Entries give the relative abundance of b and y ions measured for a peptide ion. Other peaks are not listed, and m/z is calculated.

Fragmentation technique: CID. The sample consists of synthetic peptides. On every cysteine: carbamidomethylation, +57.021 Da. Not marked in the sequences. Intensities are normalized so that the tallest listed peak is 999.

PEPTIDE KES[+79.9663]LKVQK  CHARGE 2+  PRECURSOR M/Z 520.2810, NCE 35
147.113	10	y1
258.145	270	b2
269.617	20	b4(2+)
275.171	210	y2
308.213	20	y5(2+)
333.665	30	b5(2+)
374.240	210	y3
383.199	40	b6(2+)
391.712	130	y6(2+)
425.143	120	b3
447.228	190	b7(2+)
456.234	260	y7(2+)
502.335	999	y4
538.227	20	b4
615.419	220	y5
666.322	210	b5
765.391	90	b6
782.417	210	y6
893.449	300	b7
911.460	260	y7

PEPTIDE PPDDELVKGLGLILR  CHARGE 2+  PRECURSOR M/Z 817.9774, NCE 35
288.203	30	y2
310.140	110	b3
401.287	50	y3
425.167	390	b4
435.300	20	y8(2+)
484.834	20	y9(2+)
514.371	30	y4
541.376	20	y10(2+)
554.209	150	b5
571.393	270	y5
605.898	90	y11(2+)
663.411	180	y12(2+)
667.293	180	b6
674.380	90	b13(2+)
684.477	140	y6
720.925	200	y13(2+)
730.922	20	b14(2+)
741.498	999	y7
766.362	330	b7
769.451	879	y14(2+)
869.593	719	y8
894.457	310	b8
951.478	40	b9
968.661	340	y9
1064.562	100	b10
1081.746	250	y10
1121.584	30	b11
1210.788	330	y11
1234.668	40	b12
1325.815	120	y12
1347.752	50	b13
1440.842	50	y13
1460.836	90	b14
1537.895	30	y14

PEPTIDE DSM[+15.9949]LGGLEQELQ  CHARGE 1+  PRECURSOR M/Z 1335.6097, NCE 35
577.229	10	b6
646.304	20	y5
690.313	100	b7
816.410	30	y7
819.355	180	b8
873.431	50	y8
947.414	170	b9
986.515	80	y9
1076.456	519	b10
1133.551	70	y10
1189.541	999	b11
1220.583	40	y11

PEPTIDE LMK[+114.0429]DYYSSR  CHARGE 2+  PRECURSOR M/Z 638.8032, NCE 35
245.132	40	b2
262.151	40	y2
349.183	170	y3
487.270	310	b3
508.231	40	b7(2+)
512.246	190	y4
516.741	999	y7(2+)
551.747	20	b8(2+)
582.261	509	y8(2+)
602.297	100	b4
675.310	250	y5
765.360	80	b5
790.337	559	y6
928.423	120	b6
1015.455	40	b7
1032.474	330	y7
1102.487	20	b8

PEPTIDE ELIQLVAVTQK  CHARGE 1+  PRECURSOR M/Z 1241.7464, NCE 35
356.218	30	b3
376.219	100	y3
475.287	260	y4
484.277	150	b4
546.325	679	y5
597.361	290	b5
645.393	290	y6
696.429	440	b6
758.477	230	y7
767.466	999	b7
866.535	619	b8
886.536	190	y8
967.582	240	b9
999.620	160	y9
1095.641	60	b10
1112.704	60	y10